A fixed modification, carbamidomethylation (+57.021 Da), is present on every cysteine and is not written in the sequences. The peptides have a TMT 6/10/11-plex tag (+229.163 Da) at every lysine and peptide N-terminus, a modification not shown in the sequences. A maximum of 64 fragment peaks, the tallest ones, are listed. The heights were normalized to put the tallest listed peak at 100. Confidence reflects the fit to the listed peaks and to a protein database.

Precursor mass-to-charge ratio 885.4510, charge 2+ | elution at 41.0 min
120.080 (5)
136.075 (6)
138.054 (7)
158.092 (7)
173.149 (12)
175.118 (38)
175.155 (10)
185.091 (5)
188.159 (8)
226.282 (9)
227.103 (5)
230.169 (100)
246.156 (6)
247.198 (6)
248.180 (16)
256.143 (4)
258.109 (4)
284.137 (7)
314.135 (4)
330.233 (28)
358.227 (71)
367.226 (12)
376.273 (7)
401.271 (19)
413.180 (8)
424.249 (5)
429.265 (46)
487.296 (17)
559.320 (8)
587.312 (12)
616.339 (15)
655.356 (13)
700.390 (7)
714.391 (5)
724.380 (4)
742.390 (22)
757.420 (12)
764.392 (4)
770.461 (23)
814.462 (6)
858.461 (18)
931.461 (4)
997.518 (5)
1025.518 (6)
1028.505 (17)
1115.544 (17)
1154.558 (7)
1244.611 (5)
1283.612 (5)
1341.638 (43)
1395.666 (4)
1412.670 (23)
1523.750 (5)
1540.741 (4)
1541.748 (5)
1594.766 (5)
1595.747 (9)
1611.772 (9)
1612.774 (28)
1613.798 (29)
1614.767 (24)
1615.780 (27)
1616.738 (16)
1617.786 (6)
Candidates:
- QAPESPWEEQLAR	0.99
Modifications: only the fixed ones | Molecular formula: C75[13C]4H121N20[15N]O25 | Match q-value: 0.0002 | Protein match: DNA-directed RNA polymerase, mitochondrial (POLRMT, O00411)
Ions assigned:
whole tag 230.169
b1 358.227
b2 429.265
y11 1341.638
y1 175.118
a1 330.233
y12 1412.670
b5 742.390
a2 401.271
y8 1028.505
y9 1115.544
y4 487.296
y5 616.339
b4 655.356
int PWE 413.180
int PW 284.137
y1-NH3 158.092
b8 1154.558
b7 1025.518
y2 246.156
a5 714.391
b9 1283.612
int SP 185.091
int PE 227.103
int PW-CO 256.143
b5-H2O 724.380
y12-NH3 1395.666
y7 931.461
int EQ 258.109
int PES 314.135

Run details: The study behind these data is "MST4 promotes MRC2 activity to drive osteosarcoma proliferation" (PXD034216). Source species: Homo sapiens. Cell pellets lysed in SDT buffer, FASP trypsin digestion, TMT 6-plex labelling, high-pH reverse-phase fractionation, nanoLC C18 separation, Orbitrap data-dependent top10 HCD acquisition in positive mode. Recorded for this sample: strain: SaOS-2; material: osteosarcoma cells; tmt mix: MST4 overexpression and empty vector control, three replicates each. The protease used was trypsin. Fragment spectra were generated by HCD and measured on Orbitrap Fusion.